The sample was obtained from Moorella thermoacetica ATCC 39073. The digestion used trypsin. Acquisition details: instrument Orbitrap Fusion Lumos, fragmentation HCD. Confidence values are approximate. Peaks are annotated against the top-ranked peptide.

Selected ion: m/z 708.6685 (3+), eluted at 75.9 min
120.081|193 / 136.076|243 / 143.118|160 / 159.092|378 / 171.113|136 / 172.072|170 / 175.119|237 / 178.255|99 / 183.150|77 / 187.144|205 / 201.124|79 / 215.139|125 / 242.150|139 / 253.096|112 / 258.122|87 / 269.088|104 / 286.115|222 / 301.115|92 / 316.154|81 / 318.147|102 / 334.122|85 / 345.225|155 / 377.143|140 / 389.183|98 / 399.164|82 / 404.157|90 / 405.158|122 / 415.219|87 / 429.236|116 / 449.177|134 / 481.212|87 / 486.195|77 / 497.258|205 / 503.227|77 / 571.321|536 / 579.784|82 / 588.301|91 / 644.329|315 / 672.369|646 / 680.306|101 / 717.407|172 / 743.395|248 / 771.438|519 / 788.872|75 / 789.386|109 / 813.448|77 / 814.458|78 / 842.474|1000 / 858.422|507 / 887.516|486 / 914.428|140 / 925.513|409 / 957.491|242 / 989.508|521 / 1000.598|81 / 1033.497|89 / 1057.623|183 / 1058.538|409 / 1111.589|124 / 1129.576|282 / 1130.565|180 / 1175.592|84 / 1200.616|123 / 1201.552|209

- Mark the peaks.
  858.422  y7
1058.538  y9
644.329  y5
1129.576  y10
743.395  y6
136.076  Y immonium
957.491  y8
175.119  y1
286.115  b3
497.258  y4
120.081  F immonium
172.072  b2
377.143  int. FND
449.177  b4
1200.616  y11
269.088  b3-NH3
301.115  int. NDA
258.122  a3
415.219  int. TVDV
788.872  y14^2+

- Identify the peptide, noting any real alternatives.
  NGNYVFNDAATVDVFGHQR, 0.99
Likely also present: GLAWM(ox)AVTPEGIR (2+, m/z 708.87): b2 171.113, b3 242.150, y3 345.225, y5 571.321, y6 672.369, y7 771.438, y8 842.474, y9 989.508, y10 1175.592